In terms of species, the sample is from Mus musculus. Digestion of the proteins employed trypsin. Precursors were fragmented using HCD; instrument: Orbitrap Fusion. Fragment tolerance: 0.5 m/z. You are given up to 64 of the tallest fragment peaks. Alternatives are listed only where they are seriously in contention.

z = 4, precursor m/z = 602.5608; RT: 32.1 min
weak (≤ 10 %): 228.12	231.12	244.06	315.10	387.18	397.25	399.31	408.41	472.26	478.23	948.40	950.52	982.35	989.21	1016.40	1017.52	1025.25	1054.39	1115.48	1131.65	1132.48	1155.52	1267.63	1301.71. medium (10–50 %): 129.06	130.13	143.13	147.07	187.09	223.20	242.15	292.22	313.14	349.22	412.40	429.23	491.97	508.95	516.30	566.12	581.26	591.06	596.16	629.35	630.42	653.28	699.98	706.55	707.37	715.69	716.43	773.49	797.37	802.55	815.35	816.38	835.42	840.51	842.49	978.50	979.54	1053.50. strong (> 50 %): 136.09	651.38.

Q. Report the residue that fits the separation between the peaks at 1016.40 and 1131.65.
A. The difference is 115.25, which corresponds to aspartate (D), residue mass 115.03.

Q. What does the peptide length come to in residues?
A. 20 amino acid residues.

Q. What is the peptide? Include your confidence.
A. TERLEVSYQGLDTENQRLQK
Certainty: 0.99

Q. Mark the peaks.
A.
* 129.06 = y1-H2O
* 136.09 = imm Y
* 147.07 = y1
* 231.12 = b2
* 315.10 = b5++
* 387.18 = b3
* 408.41 = b7++
* 472.26 = a4
* 508.95 = y8++
* 629.35 = b5
* 651.38 = y11++
* 706.55 = y12-H2O++
* 715.69 = y12++
* 797.37 = y13++ or b7-H2O
* 802.55 = b14-H2O++
* 815.35 = b7
* 816.38 = b7 13C
* 840.51 = y14++
* 950.52 = a8
* 978.50 = b8
* 979.54 = b8 13C
* 1016.40 = y8
* 1017.52 = y8 13C
* 1131.65 = y9
* 1132.48 = y9 13C
* 1301.71 = y11

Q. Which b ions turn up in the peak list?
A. b2, b3, b5, b7 and b8.

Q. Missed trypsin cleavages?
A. No cut occurred after R3 and R17, so the count is 2.

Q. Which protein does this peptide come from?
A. Girdin (Ccdc88a, Q5SNZ0), residues 751 to 770.